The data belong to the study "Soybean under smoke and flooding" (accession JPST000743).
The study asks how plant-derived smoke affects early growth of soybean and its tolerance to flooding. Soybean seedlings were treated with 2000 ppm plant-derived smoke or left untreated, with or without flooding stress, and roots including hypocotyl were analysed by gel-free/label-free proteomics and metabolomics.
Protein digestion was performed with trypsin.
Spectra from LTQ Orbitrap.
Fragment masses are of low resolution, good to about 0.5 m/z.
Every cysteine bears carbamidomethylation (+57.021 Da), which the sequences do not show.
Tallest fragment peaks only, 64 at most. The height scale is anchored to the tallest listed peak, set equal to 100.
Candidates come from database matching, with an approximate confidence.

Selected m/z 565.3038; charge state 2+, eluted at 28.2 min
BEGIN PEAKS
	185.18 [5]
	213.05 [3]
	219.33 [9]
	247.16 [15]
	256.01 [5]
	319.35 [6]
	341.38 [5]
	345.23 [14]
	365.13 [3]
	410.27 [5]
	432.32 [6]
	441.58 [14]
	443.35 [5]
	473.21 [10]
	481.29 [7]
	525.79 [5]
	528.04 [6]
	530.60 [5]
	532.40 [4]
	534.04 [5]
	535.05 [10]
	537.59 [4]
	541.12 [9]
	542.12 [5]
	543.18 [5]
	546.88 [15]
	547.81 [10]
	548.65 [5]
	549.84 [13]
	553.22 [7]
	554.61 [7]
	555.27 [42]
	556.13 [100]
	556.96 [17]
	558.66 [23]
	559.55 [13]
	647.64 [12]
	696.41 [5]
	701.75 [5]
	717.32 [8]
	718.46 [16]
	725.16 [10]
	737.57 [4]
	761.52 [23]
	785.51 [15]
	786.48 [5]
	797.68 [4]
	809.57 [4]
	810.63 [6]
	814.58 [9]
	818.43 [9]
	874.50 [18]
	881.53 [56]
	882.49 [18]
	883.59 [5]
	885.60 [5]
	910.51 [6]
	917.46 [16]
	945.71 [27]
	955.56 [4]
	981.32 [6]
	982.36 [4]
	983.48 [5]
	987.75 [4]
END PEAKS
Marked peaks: precursor-H2O++ at 556.13; y9 at 945.71; y7 at 761.52; y8 at 874.50; y6 at 647.64; a4 at 341.38; b2 at 185.18; b9 at 797.68
Suggested sequence: IAAINEAGGWK, about even; IAALNEAGGWK, about even
These differ only by I and L, which have the same mass.
Observed mass: 1128.593 Da